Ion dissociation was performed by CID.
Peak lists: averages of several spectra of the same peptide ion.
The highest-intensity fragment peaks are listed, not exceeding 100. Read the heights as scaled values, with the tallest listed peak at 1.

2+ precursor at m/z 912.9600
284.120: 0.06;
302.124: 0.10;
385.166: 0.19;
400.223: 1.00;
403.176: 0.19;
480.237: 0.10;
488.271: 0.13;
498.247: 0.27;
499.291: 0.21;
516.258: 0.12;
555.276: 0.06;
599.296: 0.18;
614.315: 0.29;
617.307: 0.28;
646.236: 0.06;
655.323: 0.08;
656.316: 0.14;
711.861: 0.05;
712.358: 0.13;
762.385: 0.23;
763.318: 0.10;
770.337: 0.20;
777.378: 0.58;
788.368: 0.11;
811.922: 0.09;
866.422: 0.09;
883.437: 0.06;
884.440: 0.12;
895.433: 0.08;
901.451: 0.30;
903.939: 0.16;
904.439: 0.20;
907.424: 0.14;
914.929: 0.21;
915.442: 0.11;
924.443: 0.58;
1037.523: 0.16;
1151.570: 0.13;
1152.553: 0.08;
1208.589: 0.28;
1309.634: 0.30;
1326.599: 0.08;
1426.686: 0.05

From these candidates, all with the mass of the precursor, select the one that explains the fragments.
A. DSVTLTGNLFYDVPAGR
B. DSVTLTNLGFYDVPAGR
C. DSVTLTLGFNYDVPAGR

A, that is, DSVTLTGNLFYDVPAGR.

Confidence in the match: secure, 99%
Fragment assignments:
- b3-H2O, 284.12
- b4-H2O, 385.17
- y4, 400.22
- b4, 403.18
- a5, 488.27
- b5-H2O, 498.25
- y5, 499.29
- b5, 516.26
- b6-H2O, 599.30
- y6, 614.32
- b6, 617.31
- y12 2+, 655.32
- b7-H2O, 656.32
- y13 2+, 711.86
- y14 2+, 762.39
- y7, 777.38
- b8, 788.37
- y15 2+, 811.92
- b9-H2O, 883.44
- b9, 901.45
- precursor-H2O 2+, 903.94
- precursor-NH3 2+, 904.44
- y8-NH3, 907.42
- y8, 924.44
- y9, 1037.52
- y10, 1151.57
- y11, 1208.59
- y12, 1309.63
- b12, 1326.60